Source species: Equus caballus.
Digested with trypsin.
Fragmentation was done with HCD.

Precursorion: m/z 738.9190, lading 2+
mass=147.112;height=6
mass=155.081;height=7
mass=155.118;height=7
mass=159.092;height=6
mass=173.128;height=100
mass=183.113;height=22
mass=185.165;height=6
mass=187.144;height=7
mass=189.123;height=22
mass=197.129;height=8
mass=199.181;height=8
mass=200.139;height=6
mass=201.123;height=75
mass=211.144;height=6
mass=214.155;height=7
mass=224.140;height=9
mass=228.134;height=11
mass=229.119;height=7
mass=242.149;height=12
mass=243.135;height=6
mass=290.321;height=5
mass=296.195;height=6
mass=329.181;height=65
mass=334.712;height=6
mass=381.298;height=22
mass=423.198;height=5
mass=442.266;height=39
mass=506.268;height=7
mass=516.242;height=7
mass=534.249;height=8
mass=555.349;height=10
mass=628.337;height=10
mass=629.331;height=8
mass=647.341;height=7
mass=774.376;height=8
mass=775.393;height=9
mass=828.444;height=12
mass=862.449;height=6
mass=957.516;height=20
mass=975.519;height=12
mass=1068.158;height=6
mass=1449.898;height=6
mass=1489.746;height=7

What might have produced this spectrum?
TVQILGTDFILSLG
Confidence in the match: 0.99
Runners-up: none found

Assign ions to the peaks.
173.13: a2, 183.11: b2-H2O, 189.12: y2, 200.14: int. VQ-CO, 201.12: b2, 214.16: int. QI-CO, 228.13: int. VQ, 242.15: int. QI, 329.18: b3, 442.27: b4, 555.35: b5, 828.44: b8, 975.52: b9

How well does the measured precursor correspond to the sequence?
The calculated m/z equals 738.9190; accordingly, the error equals -0.1 ppm.

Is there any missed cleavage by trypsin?
No, none.

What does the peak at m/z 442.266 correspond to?
That's b4 at m/z 442.266, in other words the first 4 residues (TVQI), charge 1+.

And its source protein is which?
Tartrate-resistant acid phosphatase type 5 (ACP5, F6WFF6), residues 57 to 70.